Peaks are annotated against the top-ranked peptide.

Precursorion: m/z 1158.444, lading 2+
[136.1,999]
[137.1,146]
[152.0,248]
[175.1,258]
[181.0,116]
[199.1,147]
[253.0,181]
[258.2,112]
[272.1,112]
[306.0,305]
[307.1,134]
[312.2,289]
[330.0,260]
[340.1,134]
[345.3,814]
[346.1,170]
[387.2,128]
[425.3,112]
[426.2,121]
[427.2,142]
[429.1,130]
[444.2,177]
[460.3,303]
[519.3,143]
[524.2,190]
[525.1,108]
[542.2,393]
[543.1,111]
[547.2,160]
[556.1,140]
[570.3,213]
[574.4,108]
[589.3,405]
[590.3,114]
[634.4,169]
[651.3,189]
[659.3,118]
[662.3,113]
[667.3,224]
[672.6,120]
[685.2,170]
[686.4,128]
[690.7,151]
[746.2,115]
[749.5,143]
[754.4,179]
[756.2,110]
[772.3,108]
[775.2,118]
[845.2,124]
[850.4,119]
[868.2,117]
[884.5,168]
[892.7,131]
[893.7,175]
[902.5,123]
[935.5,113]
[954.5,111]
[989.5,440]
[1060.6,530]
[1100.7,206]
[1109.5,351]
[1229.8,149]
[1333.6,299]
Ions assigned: 175.1 (y(1)); 345.3 (y(3)); 460.3 (y(4)); 589.3 (y(5)); 570.3 (b(5)); 685.2 (b(6)); 772.3 (b(7)); 902.5 (y(8)-98); 989.5 (y(9)-98); 1333.6 (y(12)-98); 667.3 (b(6)-18); 954.5 (b(9)-18); 542.2 (a(5)); 1109.5 (precursor-98^2+); 590.3 (y(5) isotope)
Peptide: EDSTHDSLSQESES[Phospho]DEDGIR - 80% / EDSTHDSLSQES[Phospho]ESDEDGIR - 20%
Localization is not certain.
Organism: Mus musculus | Neutral mass: 2314.873 Da

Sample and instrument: Sample origin: Mus musculus. For these measurements the instrument was Orbitrap Fusion Lumos. Low-resolution MS/MS; allow 0.5 m/z on fragment masses.